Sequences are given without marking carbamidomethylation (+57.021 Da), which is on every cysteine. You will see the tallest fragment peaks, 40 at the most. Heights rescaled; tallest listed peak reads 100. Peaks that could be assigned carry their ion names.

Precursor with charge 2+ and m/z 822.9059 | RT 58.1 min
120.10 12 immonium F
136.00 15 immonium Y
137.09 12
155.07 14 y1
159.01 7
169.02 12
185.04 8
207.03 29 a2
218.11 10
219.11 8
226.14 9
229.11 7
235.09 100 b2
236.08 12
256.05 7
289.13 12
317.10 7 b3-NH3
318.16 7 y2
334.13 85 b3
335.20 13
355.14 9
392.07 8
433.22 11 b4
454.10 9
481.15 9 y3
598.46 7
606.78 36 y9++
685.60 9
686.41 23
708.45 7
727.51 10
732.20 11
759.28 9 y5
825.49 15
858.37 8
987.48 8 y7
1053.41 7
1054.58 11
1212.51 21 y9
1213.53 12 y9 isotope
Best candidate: SFVVPQEVYDYYK(+8)
Estimated confidence: 0.99
PTMs: a heavy SILAC label on K13
Elemental formula: C73[13C]6H109N13[15N]2O23
Monoisotopic mass: 1643.7963 Da
Precursor mass error: +0.6 ppm
Explained intensity: 60%
Bond coverage: 8 of 12
From protein: Transketolase 2 (TKL2, P33315)
Species: Saccharomyces cerevisiae
Order not shown by the fragments: S1-F2, P5-Q6, E7-V8, Y9-D10

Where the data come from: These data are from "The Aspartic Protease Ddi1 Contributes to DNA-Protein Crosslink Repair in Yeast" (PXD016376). The analysed material came from Saccharomyces cerevisiae. Digestion: trypsin. Mass spectrometer Orbitrap Fusion, fragmentation HCD. The fragment scans are low resolution (about ±0.5 m/z).